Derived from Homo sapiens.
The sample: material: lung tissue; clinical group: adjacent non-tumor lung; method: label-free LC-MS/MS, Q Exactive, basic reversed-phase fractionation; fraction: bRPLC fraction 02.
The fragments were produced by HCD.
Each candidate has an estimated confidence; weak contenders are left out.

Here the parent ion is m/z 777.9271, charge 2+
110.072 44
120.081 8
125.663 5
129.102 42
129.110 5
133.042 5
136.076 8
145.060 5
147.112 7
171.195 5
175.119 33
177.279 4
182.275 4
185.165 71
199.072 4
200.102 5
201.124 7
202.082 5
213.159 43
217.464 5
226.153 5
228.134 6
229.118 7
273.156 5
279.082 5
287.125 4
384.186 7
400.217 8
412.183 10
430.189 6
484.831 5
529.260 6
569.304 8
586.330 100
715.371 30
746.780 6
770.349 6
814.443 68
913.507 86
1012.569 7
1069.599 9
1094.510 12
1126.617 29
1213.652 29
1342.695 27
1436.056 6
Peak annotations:
| m/z | ion |
|---|---|
| 175.12 | y1 +R |
| 586.33 | y6 |
| 715.37 | y7 +Q(+0.98) |
| 814.44 | y8 +V |
| 913.51 | y9 +V |
| 1012.57 | y10 +V |
| 1069.60 | y11 +G |
| 1126.62 | y12 +G |
| 1213.65 | y13 +S |
| 1342.70 | y14 +E |
| 213.16 | b2 +LV |
| 569.30 | y6-NH3 |
| 185.17 | a2 |
| 145.06 | internal SG |
| 201.12 | internal SL |
| 202.08 | internal SGG |
| 229.12 | internal VE |
Peptide call: LVESGGVVVQ(+0.98)PGGSLR - 99%
Molecular formula: C67H115N19O23